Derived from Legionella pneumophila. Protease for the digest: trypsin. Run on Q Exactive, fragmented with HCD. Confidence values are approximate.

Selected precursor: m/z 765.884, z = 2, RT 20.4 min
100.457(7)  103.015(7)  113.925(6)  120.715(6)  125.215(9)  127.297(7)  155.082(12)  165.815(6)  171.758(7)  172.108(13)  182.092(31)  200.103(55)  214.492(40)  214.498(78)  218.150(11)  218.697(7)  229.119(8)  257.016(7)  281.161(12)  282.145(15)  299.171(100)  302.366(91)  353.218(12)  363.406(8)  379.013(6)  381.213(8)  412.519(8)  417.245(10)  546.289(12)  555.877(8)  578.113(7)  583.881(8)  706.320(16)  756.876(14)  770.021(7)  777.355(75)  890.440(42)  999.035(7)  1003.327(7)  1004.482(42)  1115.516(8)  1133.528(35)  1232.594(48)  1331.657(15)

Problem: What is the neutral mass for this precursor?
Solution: 1529.753 Da. Working: subtract the proton mass 1.00728 from the m/z, then multiply by 2.

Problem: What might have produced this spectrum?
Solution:
- QAVVENIAC[Carbamidomethyl]EQAAK 99%

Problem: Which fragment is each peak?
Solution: 172.108 = a2, 182.092 = b2-H2O, 200.103 = b2, 218.150 = y2, 229.119 = VE internal, 281.161 = b3-H2O, 282.145 = b3-NH3, 299.171 = b3, 381.213 = b4-NH3, 417.245 = y4, 546.289 = y5, 706.320 = y6, 756.876 = precursor-H2O²⁺, 777.355 = y7, 890.440 = y8, 1004.482 = y9, 1115.516 = y10-H2O, 1133.528 = y10, 1232.594 = y11, 1331.657 = y12

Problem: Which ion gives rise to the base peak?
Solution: Ion: b3. m/z: 299.171. Corresponds to the first 3 residues (QAV), charge 1+.

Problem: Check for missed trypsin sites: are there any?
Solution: None were missed.

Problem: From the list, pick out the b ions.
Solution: b2 and b3.

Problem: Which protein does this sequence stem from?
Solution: ATP synthase gamma chain (atpG, Q5ZRA0), residues 231 to 244.